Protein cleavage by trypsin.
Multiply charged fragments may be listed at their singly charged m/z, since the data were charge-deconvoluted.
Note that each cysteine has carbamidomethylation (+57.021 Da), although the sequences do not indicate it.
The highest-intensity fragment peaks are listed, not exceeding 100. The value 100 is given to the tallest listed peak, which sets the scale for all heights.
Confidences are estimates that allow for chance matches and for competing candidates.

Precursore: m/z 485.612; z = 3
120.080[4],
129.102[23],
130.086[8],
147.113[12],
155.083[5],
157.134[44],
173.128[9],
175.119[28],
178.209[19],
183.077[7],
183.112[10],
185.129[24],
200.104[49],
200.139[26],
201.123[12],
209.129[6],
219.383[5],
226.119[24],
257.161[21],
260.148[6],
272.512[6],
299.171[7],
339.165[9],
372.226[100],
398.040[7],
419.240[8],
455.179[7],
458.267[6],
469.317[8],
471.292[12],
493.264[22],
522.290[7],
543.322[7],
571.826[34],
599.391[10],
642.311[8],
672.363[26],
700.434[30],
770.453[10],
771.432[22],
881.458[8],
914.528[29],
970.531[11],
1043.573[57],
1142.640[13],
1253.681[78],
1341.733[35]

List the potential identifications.
#1 IAQVEDVTKVPQK 99%

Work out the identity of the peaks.
147.113,y1
372.226,y3
471.292,y4
599.391,y5
700.434,y6
914.528,y8
1043.573,y9
522.290,y9^2
1142.640,y10
571.826,y10^2
1341.733,y12
185.129,b2
129.102,y1-H2O
130.086,y1-NH3
257.161,y2-H2O
1253.681,y11-NH3
157.134,a2
173.128,internal-VT-CO
183.112,internal-VT-H2O
200.104,internal-AQ
201.123,internal-VT
226.119,internal-PQ
299.171,internal-AQV